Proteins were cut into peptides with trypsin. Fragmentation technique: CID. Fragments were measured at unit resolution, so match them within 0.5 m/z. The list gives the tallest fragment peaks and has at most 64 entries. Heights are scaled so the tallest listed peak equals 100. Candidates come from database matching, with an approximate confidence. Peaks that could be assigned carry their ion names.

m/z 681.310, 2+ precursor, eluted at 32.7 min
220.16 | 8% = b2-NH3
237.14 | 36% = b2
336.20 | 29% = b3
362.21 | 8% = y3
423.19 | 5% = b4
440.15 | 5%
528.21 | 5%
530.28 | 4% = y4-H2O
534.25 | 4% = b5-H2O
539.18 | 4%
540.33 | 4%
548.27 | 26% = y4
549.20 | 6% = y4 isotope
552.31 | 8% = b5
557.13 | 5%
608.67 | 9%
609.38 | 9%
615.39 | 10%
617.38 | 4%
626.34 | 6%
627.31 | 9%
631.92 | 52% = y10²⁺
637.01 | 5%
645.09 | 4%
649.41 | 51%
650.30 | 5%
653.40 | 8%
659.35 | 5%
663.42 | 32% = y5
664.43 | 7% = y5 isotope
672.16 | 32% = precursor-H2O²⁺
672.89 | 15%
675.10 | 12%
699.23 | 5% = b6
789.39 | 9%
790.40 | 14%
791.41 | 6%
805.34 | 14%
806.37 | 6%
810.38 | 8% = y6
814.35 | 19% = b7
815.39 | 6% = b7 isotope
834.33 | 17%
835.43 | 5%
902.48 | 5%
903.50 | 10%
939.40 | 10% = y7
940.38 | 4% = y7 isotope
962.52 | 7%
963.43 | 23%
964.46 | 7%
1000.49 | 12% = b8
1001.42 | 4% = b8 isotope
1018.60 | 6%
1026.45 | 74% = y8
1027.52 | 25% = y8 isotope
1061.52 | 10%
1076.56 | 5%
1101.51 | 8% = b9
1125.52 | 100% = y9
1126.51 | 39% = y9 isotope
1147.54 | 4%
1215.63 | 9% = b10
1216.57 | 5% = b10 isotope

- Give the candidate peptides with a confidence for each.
  VHVSEM[+15.9949]DWTNK - 99%

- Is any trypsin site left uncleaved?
  There are none.